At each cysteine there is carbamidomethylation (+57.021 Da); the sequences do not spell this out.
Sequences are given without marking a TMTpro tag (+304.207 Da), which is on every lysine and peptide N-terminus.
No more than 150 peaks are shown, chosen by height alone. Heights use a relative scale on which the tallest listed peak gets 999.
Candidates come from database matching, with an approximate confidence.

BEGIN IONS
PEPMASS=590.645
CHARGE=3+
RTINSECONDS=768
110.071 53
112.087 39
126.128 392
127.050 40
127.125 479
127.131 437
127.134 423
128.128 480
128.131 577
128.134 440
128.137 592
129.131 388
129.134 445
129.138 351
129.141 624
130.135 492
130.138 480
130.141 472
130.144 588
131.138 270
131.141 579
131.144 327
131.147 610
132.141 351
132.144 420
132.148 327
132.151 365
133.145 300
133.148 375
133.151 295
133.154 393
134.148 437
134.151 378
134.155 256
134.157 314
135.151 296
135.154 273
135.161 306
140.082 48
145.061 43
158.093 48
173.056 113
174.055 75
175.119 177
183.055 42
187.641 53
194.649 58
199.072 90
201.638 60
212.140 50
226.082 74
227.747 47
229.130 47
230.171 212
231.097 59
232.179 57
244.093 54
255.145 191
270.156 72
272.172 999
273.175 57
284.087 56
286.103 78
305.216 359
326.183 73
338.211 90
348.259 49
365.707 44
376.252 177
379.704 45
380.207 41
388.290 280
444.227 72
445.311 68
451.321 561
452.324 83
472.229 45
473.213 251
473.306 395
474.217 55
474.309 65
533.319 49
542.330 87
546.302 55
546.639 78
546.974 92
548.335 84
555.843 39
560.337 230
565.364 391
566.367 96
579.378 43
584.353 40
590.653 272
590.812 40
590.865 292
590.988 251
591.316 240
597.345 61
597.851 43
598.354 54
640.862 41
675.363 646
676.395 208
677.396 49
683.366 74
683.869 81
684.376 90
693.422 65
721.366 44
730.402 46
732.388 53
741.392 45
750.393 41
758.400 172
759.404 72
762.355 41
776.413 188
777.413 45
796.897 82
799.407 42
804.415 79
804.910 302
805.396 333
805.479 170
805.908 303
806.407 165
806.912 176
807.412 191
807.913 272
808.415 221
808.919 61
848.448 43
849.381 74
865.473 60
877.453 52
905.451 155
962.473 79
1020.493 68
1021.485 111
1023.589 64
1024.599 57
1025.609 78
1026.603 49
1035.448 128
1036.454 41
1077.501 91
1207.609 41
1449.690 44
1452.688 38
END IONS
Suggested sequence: PASDTEGDQNK
Probability correct: 0.99
Could also be: none close
Modified residues: only the fixed ones
Chemical formula: C61[13C]14H122N16[15N]4O28
Theoretical neutral mass: 1768.9089 Da
Matched intensity: 66%
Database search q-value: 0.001
Observed mass: 1768.913 Da
Order not fixed by the main ion series: P1-A2
Fragment assignments: 675.36 (b4) | 129.14 (tag reporter) | 131.15 (tag reporter) | 128.14 (tag reporter) | 130.14 (tag reporter) | 131.14 (tag reporter) | 128.13 (tag reporter) | 451.32 (y1) | 130.14 (tag reporter) | 128.13 (tag reporter) | 130.14 (tag reporter) | 127.13 (tag reporter) | 130.14 (tag reporter) | 129.13 (tag reporter) | 128.13 (tag reporter) | 127.13 (tag reporter) | 134.15 (tag reporter) | 127.13 (tag reporter) | 132.14 (tag reporter) | 473.31 (b2) | 133.15 (tag reporter) | 126.13 (tag reporter) | 565.36 (y2) | 129.13 (tag reporter) | 134.15 (tag reporter) | 133.15 (tag reporter) | 132.15 (tag reporter) | 305.22 (cleaved tag) | 132.14 (tag reporter) | 129.14 (tag reporter) | 131.14 (tag reporter) | 132.15 (tag reporter) | 134.16 (tag reporter) | 135.16 (tag reporter) | 133.15 (tag reporter) | 135.15 (tag reporter) | 133.15 (tag reporter) | 135.15 (tag reporter) | 131.14 (tag reporter) | 134.16 (tag reporter) | 560.34 (b3) | 676.40 (y3-NH3) | 776.41 (b5) | 758.40 (b5-H2O) | 905.45 (b6) | 566.37 (y2 M+1) | 1077.50 (b8) | 542.33 (b3-H2O) | 548.34 (y2-NH3) | 452.32 (y1 M+1) | 962.47 (b7) | 759.40 (b5-H2O M+1) | 445.31 (a2) | 693.42 (y3) | 474.31 (b2 M+1) | 865.47 (y5) | 677.40 (y3-NH3 M+1) | 777.41 (b5 M+1) | 848.45 (y5-NH3)

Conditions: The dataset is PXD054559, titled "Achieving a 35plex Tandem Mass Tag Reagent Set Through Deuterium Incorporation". Sample origin: Homo sapiens. Recorded for this sample: material: cells. Digestion of the proteins employed trypsin. Fragmentation was done with HCD.